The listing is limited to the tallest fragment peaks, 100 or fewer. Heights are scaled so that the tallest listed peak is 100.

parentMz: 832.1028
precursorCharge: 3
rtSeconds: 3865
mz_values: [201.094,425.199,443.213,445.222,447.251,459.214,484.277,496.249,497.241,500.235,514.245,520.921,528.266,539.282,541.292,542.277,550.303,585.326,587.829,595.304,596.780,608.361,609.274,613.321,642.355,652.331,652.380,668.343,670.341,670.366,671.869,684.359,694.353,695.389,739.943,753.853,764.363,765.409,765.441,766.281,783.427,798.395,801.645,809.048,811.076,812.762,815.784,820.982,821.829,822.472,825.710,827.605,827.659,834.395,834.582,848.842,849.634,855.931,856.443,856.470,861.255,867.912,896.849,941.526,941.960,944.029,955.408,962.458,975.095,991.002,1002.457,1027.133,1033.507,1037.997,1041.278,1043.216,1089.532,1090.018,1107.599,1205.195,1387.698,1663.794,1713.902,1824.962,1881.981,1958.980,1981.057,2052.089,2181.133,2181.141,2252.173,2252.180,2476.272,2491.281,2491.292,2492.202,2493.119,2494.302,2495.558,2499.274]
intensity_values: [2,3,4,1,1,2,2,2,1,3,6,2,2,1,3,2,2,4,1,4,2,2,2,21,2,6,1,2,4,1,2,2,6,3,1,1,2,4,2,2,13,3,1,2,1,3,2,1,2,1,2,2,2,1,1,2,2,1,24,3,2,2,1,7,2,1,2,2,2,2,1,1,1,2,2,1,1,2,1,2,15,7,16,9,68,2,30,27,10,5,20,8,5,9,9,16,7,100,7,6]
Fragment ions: 1387.698 y12 | 694.353 y12^2+ | 856.443 y15^2+ +PNI | 1824.962 y16 +L | 1881.981 y17 +G | 1981.057 y18 +V | 2052.089 y19 +A | 2181.133 y20 +E | 2252.173 y21 +A | 443.213 b4 | 514.245 b5 +A | 613.321 b6 +V | 670.341 b7 +G | 783.427 b8 +L | 1107.599 b11 +PNI | 425.199 b4-18 | 595.304 b6-18 | 652.331 b7-18 | 765.409 b8-18 | 585.326 a6 | 2494.302 parent | 497.241 internal-IGYY
Matches:
#1 EIAEAVGLPNIPVHPIGYYDAQK [fairly high, 90%]
Elemental formula: C115H176N28O34
Precursor error: -1.5 ppm
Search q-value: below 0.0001
Organism: Bos taurus
Neutral mass: 2493.287 Da

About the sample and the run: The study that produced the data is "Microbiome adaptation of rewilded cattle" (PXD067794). Source organism: Bos taurus. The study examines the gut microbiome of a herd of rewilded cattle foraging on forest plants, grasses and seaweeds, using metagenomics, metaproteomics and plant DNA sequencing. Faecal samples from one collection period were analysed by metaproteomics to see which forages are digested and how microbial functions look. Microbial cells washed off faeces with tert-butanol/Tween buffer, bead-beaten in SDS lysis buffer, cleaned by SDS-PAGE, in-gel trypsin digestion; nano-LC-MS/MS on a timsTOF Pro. The sample: material: feces; setting: rewilded free-ranging herd, forest and coastal foraging; extract: microbial cell protein, in-gel tryptic digest. Proteins were proteolysed with trypsin. MS instrument: timsTOF Pro.